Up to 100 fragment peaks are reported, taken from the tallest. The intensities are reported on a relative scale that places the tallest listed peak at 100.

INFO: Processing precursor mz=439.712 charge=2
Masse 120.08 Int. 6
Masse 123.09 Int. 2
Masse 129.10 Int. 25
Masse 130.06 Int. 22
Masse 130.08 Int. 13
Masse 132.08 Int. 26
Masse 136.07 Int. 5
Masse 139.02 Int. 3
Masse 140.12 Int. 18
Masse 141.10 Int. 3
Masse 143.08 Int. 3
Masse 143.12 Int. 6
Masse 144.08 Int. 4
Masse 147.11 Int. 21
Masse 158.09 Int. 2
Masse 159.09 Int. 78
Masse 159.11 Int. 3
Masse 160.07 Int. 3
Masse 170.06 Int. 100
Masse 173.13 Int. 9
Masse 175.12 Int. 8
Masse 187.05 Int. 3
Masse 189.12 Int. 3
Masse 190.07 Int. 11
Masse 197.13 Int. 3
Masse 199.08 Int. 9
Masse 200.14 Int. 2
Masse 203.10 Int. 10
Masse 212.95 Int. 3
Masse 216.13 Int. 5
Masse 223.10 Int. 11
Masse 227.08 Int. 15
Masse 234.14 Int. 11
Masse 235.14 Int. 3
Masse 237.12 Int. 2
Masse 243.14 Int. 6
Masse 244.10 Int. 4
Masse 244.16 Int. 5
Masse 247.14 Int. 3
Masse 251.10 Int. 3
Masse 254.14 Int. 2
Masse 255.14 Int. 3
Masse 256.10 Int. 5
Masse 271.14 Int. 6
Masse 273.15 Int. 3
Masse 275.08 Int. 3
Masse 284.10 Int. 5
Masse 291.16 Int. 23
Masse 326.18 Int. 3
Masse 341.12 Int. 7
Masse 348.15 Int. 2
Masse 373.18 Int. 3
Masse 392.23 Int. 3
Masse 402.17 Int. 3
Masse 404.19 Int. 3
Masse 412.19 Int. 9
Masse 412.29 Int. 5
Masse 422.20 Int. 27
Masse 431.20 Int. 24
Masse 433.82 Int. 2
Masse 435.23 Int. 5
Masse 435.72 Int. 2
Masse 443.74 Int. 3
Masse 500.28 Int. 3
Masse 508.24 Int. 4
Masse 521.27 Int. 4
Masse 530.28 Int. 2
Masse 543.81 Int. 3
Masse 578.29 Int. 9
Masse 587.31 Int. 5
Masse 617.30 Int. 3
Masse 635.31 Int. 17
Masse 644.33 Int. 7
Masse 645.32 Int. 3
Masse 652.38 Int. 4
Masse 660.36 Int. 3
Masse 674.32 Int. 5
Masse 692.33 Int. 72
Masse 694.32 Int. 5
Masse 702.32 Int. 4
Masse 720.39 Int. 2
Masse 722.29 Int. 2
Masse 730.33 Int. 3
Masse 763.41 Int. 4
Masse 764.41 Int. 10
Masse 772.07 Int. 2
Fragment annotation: {"y1": 147.11, "y2": 234.14, "y3": 291.16, "y4": 422.20, "y5": 521.27, "y6": 578.29, "y7": 635.31, "y8": 692.33, "b2": 244.10, "y1-H2O": 129.10, "y1-NH3": 130.08, "y2-H2O": 216.13, "y3-H2O": 273.15, "y4-H2O": 404.19, "y7-H2O": 617.30, "y8-H2O": 674.32, "parent-NH3²⁺": 431.20, "internal GGGV": 271.14, "imm(W)": 159.09}
ID: WGGGVMGSK 99%
Calculated monoisotopic mass: 877.4116 Da
Intensity explained: 44%

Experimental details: The sample: organism: Nicotiana benthamiana. The protein sample was treated with trypsin for digestion. Instrument and fragmentation method: Orbitrap Exploris 480, HCD.